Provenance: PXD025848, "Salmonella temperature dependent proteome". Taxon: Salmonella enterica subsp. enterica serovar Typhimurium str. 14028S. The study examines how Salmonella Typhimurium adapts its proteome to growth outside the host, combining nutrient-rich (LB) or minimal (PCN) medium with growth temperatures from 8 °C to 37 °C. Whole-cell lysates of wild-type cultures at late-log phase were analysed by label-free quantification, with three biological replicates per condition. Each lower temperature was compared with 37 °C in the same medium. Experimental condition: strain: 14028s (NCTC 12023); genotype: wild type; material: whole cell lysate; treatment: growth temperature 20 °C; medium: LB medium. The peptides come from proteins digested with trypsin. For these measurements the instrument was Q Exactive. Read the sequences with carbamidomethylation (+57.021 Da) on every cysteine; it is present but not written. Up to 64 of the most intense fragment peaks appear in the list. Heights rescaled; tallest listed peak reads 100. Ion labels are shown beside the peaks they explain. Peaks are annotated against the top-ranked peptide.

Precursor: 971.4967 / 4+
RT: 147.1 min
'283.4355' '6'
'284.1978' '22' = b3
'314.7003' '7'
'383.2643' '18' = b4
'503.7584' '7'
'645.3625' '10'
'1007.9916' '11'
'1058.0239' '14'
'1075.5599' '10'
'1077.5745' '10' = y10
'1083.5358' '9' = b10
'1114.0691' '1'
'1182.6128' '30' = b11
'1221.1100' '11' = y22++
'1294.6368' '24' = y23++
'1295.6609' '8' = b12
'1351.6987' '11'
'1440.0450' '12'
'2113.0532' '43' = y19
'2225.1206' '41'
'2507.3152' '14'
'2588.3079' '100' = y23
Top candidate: AVIVLDENDNVIFSQLVDEITHEPDYDAALNVLKA (uncertain, 60%)
Neutral mass: 3881.958 Da